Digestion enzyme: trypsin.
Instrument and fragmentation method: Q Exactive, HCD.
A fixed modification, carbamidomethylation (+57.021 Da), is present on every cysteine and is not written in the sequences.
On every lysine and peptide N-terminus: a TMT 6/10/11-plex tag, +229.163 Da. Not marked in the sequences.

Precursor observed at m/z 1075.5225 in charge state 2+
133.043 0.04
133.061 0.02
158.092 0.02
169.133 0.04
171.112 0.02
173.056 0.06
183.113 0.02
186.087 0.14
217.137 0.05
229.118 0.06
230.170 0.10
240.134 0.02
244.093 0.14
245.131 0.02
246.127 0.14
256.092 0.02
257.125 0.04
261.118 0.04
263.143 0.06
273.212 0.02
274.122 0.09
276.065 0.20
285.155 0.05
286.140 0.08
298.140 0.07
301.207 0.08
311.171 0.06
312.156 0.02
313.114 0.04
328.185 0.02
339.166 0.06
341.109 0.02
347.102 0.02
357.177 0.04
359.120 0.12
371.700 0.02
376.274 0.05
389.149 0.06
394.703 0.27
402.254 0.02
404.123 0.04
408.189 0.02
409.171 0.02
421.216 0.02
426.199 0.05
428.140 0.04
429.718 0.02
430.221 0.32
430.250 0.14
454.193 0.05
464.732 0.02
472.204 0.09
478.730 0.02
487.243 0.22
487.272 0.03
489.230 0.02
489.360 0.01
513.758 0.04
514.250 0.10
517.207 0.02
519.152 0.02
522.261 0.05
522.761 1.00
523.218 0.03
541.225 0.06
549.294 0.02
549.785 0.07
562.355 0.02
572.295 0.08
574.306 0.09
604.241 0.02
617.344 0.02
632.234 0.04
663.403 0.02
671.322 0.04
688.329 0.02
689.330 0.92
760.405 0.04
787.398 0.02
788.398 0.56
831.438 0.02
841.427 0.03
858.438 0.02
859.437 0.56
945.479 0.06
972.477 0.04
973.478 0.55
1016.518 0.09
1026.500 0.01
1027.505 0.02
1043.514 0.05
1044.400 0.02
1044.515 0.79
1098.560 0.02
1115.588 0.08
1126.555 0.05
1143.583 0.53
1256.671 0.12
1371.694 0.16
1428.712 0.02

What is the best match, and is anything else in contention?
1. AEGSDVANAVLDGADCIML - almost certain

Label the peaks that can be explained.
133.043 Imm-C(cam) | 158.092 int. AN-CO | 171.112 int. VA | 173.056 int. DG | 186.087 int. AN | 229.118 int. LD | 230.170 tag ion | 244.093 int. DGA | 245.131 y2-H2O | 246.127 int. CI-CO | 257.125 int. ANA | 263.143 y2 | 273.212 a1 | 274.122 int. CI | 276.065 int. DC | 285.155 int. VAN | 286.140 int. DVA | 301.207 b1 | 328.185 int. VLD | 347.102 int. ADC | 357.177 int. LDGA | 359.120 int. DGAD | 389.149 int. DCI | 402.254 a2 | 404.123 int. GADC | 430.250 b2 | 487.272 b3 | 574.306 b4 | 671.322 b5-H2O | 689.330 b5 | 760.405 a6 | 788.398 b6 | 831.438 a7 | 841.427 b7-H2O | 859.437 b7 | 945.479 a8 | 973.478 b8 | 1016.518 a9 | 1026.500 b9-H2O | 1027.505 b9-H2O iso1 | 1044.515 b9 | 1115.588 a10 | 1126.555 b10-NH3 | 1143.583 b10 | 1256.671 b11 | 1371.694 b12 | 1428.712 b13

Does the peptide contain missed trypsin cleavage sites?
No missed sites.

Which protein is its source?
Pyruvate kinase PKM (PKM, P14618), residues 343 to 361.

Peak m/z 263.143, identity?
At m/z 263.143 the ion is y2, which denotes the last 2 residues (ML), charge 1+.

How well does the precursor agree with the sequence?
That is an error of +3.3 ppm, since the calculated m/z is 1075.5190.